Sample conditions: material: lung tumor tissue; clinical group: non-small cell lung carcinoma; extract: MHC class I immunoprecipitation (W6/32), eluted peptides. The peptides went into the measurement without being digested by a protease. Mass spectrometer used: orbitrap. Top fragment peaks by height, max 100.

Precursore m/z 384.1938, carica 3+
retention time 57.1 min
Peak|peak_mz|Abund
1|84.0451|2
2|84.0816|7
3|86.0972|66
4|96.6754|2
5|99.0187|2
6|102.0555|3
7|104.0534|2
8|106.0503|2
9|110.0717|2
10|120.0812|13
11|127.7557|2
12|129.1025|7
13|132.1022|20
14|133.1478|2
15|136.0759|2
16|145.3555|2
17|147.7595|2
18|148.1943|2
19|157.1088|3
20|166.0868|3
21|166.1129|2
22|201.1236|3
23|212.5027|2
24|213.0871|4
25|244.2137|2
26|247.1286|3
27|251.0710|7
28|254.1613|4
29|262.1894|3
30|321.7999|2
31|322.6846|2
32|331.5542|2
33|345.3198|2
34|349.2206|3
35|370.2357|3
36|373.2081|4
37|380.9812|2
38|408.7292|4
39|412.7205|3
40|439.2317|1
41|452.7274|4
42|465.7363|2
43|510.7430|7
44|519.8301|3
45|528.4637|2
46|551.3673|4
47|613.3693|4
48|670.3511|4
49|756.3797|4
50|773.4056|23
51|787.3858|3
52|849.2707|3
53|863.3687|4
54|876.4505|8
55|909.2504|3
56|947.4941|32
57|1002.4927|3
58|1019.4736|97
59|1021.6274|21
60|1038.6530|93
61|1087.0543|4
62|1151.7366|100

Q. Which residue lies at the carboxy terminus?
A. L/I = leucine or isoleucine.

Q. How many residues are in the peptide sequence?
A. Number of residues: 9.

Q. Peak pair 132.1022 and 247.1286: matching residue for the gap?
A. Taking the difference yields 115.0264, in agreement with aspartate (D), residue mass 115.0269.

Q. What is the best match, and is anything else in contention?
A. RPFSREMDL (confidence 99%)

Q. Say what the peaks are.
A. 84.0451 [immonium E-H2O] | 86.0972 [immonium L/I] | 102.0555 [immonium E] | 104.0534 [immonium M] | 120.0812 [immonium F] | 132.1022 [y1] | 247.1286 [y2] | 254.1613 [b2] | 322.6846 [b5++] | 452.7274 [b7++] | 756.3797 [b6-NH3] | 773.4056 [b6] | 1019.4736 [b8]

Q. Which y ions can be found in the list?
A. y1 and y2.